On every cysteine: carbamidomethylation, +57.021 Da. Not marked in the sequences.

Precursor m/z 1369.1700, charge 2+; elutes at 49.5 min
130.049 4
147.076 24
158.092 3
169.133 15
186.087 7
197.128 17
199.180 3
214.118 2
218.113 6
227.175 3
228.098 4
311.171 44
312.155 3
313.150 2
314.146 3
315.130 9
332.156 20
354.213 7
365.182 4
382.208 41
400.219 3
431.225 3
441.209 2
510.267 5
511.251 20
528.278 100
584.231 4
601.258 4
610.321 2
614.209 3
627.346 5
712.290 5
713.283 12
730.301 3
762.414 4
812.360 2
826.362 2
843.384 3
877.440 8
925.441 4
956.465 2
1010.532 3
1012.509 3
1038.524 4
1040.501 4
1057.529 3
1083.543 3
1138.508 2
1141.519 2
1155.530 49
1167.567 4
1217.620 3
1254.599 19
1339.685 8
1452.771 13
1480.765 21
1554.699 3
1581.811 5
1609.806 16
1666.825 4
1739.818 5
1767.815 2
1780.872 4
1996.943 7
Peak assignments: 147.076 is y1 +Q | 218.113 is y2 +A | 332.156 is y3 +N | 431.225 is y4 +V | 528.278 is y5 +P | 627.346 is y6 +V | 227.175 is b2 +II | 762.414 is b6 | 877.440 is b7 +D | 1040.501 is b8 +Y | 1155.530 is b9 +D | 1254.599 is b10 +V | 1480.765 is b12 +LI | 1609.806 is b13 +E | 1666.825 is b14 +G | 1780.872 is b15 +N | 1996.943 is b17 +TD | 130.049 is y1-NH3 | 314.146 is y3-H2O | 315.130 is y3-NH3 | 511.251 is y5-NH3 | 610.321 is y6-NH3 | 1138.508 is b9-NH3 | 199.180 is a2 | 1012.509 is a8 | 1452.771 is a12 | 1581.811 is a13 | 158.092 is NA-CO internal | 169.133 is VP-CO internal | 186.087 is NA internal | 197.128 is VP internal | 214.118 is NV internal | 311.171 is NVP internal | 382.208 is PVNA internal
Interpretation: IITDYRDYDVLIEGNTDNVPVNAQ 0.99
Chemical formula: C119H185N31O43
Calculated monoisotopic mass: 2736.3243 Da
Precursor mass error: +0.4 ppm
Share of listed intensity explained: 82%
Backbone bonds with an ion: 17 of 23
Neutral mass: 2736.325 Da
Specificity: one end was not made by the enzyme

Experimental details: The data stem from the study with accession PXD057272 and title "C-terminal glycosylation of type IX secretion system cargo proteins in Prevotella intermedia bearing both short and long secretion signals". Species sampled: Prevotella intermedia ATCC 25611 = DSM 20706. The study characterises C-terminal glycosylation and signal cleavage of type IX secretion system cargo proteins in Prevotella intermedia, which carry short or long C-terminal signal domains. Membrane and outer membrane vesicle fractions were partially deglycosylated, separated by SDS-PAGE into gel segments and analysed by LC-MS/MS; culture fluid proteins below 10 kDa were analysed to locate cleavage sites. Experimental condition: strain: ATCC 25611; medium: brain-heart infusion and tryptic soy broth with hemin, vitamin K and cysteine; time: 24 h growth. Protease: trypsin. The instrument was Orbitrap Fusion Lumos.